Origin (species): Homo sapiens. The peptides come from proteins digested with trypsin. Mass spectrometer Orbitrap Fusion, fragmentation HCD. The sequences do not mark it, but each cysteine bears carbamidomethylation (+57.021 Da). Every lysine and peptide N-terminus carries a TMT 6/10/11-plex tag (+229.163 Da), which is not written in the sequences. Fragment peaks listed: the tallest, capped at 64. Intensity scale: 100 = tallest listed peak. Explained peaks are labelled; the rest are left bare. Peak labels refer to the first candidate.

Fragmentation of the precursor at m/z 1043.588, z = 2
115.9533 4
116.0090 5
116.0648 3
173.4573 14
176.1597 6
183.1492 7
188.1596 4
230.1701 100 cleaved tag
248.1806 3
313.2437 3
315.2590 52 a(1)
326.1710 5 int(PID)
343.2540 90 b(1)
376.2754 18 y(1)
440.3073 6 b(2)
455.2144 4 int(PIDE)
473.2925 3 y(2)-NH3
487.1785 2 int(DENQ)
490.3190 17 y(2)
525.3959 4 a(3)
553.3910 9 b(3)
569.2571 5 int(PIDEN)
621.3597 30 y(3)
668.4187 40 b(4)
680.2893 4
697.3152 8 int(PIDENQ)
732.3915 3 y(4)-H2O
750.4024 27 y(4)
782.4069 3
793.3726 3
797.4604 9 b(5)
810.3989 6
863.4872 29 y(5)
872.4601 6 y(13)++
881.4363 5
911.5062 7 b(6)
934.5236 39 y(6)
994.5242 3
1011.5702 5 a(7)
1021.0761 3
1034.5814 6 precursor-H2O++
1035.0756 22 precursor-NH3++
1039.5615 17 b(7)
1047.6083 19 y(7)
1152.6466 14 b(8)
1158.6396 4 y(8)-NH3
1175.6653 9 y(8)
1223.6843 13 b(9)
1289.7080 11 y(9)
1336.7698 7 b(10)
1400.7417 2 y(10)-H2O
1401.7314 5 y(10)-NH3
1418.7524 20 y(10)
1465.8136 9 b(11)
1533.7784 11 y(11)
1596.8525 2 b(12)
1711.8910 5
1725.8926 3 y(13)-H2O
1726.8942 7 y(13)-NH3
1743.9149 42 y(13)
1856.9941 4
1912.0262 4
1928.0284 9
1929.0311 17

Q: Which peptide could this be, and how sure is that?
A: LPIDENQLALEMNK
Confidence: 0.99

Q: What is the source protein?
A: Neprilysin (MME, P08473), residues 262 to 275.